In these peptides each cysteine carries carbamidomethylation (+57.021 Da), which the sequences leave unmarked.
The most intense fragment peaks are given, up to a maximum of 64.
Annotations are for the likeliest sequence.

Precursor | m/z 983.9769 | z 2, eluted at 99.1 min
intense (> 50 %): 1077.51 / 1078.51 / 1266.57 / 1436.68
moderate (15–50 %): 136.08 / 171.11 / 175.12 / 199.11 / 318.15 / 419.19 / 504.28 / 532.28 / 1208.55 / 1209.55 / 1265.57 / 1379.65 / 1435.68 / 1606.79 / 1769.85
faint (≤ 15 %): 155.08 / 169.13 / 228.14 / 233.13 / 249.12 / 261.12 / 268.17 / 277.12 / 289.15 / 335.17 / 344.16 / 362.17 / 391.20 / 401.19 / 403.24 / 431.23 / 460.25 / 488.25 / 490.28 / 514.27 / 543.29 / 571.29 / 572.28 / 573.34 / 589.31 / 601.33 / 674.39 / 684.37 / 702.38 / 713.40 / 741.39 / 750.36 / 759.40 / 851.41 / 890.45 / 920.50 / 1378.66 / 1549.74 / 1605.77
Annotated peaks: 175.12 -> y1 +R | 490.28 -> y4 +MAL | 750.36 -> y6 +ME | 851.41 -> y7 +T | 1077.51 -> y9 +PE | 1208.55 -> y10 +M | 1265.57 -> y11 +G | 1378.66 -> y12 +L | 1435.68 -> y13 +G | 1605.77 -> y15 +GI | 199.11 -> b2 +TP | 362.17 -> b3 +Y | 419.19 -> b4 +G | 532.28 -> b5 +I | 589.31 -> b6 +G | 702.38 -> b7 +L | 759.40 -> b8 +G | 890.45 -> b9 +M | 344.16 -> b3-H2O | 401.19 -> b4-H2O | 514.27 -> b5-H2O | 571.29 -> b6-H2O | 684.37 -> b7-H2O | 741.39 -> b8-H2O | 171.11 -> a2 | 391.20 -> a4 | 504.28 -> a5 | 674.39 -> a7 | 228.14 -> internal-GIG | 233.13 -> internal-PY-CO | 261.12 -> internal-PY | 318.15 -> internal-PYG | 431.23 -> internal-PYGI | 488.25 -> internal-PYGIG | 136.08 -> Y immonium | 1078.51 -> y9 M+1 | 1209.55 -> y10 M+1
Candidate: TPYGIGLGMPETMEMALR
Certainty: 0.99
Close rivals: none
Modified residues: none
Calculated monoisotopic mass: 1965.9362 Da
Precursor error: +1.5 ppm
Intensity explained: 66%
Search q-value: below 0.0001
Observed mass: 1965.939 Da

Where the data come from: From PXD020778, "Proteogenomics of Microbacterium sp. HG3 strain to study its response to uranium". Origin (species): Microbacterium sp. Proteolysis was carried out with trypsin. MS instrument: Q Exactive HF.